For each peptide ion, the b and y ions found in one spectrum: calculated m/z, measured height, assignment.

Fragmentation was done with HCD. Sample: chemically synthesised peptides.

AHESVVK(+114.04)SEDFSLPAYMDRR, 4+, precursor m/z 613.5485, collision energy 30
166.114 -> 10 "y2²⁺" | 175.119 -> 8 "y1" | 193.101 -> 2 "y4³⁺" | 209.103 -> 33 "b2"
331.220 -> 13 "y2" | 338.146 -> 12 "b3" | 425.178 -> 7 "b4" | 433.230 -> 5 "b7²⁺"
454.724 -> 15 "y7²⁺" | 476.746 -> 2 "b8²⁺" | 511.266 -> 6 "y8²⁺" | 524.246 -> 22 "b5"
554.782 -> 23 "y9²⁺" | 571.281 -> 3 "b15³⁺" | 610.293 -> 11 "y14³⁺" | 623.315 -> 33 "b6"
628.316 -> 45 "y10²⁺" | 643.316 -> 4 "y15³⁺" | 685.830 -> 50 "y11²⁺" | 705.349 -> 4 "y17³⁺"
750.351 -> 35 "y12²⁺" | 793.867 -> 100 "y13²⁺" | 865.453 -> 3 "b7" | 914.936 -> 14 "y14²⁺"
964.470 -> 3 "y15²⁺"

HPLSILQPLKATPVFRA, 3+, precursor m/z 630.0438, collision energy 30
235.119 -> 59 "b2" | 331.205 -> 12 "b6²⁺" | 395.235 -> 12 "b7²⁺" | 443.761 -> 18 "b8²⁺"
445.266 -> 18 "y8²⁺" | 548.319 -> 18 "b5" | 550.335 -> 29 "y10²⁺" | 589.346 -> 65 "y5"
661.403 -> 18 "b6" | 690.393 -> 53 "y6" | 727.448 -> 29 "y13²⁺" | 761.430 -> 100 "y7"
770.964 -> 53 "y14²⁺" | 789.462 -> 41 "b7" | 827.506 -> 41 "y15²⁺" | 876.033 -> 82 "y16²⁺"
889.525 -> 35 "y8" | 999.599 -> 18 "b9" | 1002.609 -> 12 "y9" | 1099.662 -> 41 "y10"

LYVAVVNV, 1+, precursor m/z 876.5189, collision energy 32
232.129 -> 24 "y2" | 277.155 -> 79 "b2" | 331.198 -> 20 "y3" | 376.223 -> 92 "b3"
430.266 -> 10 "y4" | 447.260 -> 100 "b4" | 501.303 -> 24 "y5" | 546.329 -> 55 "b5"
600.372 -> 6 "y6" | 645.397 -> 9 "b6"